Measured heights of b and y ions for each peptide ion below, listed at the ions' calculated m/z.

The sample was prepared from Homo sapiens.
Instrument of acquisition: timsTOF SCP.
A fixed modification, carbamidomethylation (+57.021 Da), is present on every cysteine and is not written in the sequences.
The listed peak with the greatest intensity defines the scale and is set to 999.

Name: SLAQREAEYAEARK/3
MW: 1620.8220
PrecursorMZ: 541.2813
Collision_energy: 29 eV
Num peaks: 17
272.16 837 b3
369.20 207 y6(2+)
503.29 891 y4
556.32 405 b5
560.28 846 b10(2+)
574.33 981 y5
611.81 828 y10(2+)
660.31 891 b12(2+)
675.84 774 y11(2+)
685.36 540 b6
711.36 855 y12(2+)
737.39 999 y6
756.40 720 b7
767.90 891 y13(2+)
866.44 504 y7
885.44 828 b8
1119.54 576 b10

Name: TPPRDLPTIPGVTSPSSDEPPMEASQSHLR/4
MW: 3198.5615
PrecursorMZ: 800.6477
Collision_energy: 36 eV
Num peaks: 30
425.26 486 y3
439.74 597 b8(2+)
464.24 874 y8(2+)
496.28 513 b9(2+)
512.29 451 y4
544.81 715 b10(2+)
567.29 833 b5
573.32 819 b11(2+)
622.85 659 b12(2+)
626.81 673 y11(2+)
640.35 597 y5
680.37 534 b6
716.89 541 b14(2+)
727.38 520 y6
777.43 437 b7
798.42 597 y7
835.88 819 y15(2+)
852.45 465 b17(2+)
878.47 603 b8
884.40 756 y16(2+)
927.46 555 y8
927.92 798 y17(2+)
978.44 291 y18(2+)
991.56 999 b9
1027.98 513 y19(2+)
1056.49 506 y20(2+)
1105.01 846 y21(2+)
1155.56 631 y10
1252.61 139 y11
1345.75 132 b13

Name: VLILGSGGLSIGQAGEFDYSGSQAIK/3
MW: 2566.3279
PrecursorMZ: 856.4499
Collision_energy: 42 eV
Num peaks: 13
326.24 503 b3
439.33 557 b4
558.27 999 y10(2+)
603.35 530 y6
690.38 697 y7
697.42 630 b8
750.85 858 y14(2+)
853.44 496 y8
968.47 422 y9
1065.01 476 y22(2+)
1067.65 315 b12
1115.54 945 y10
1178.09 261 y24(2+)

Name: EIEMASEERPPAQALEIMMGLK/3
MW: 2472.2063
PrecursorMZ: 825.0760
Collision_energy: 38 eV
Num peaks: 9
372.18 702 b3
567.31 664 y10(2+)
842.45 574 y15(2+)
934.51 470 y8
950.49 606 y17(2+)
986.01 716 y18(2+)
1051.53 516 y19(2+)
1116.05 644 y20(2+)
1164.06 999 b21(2+)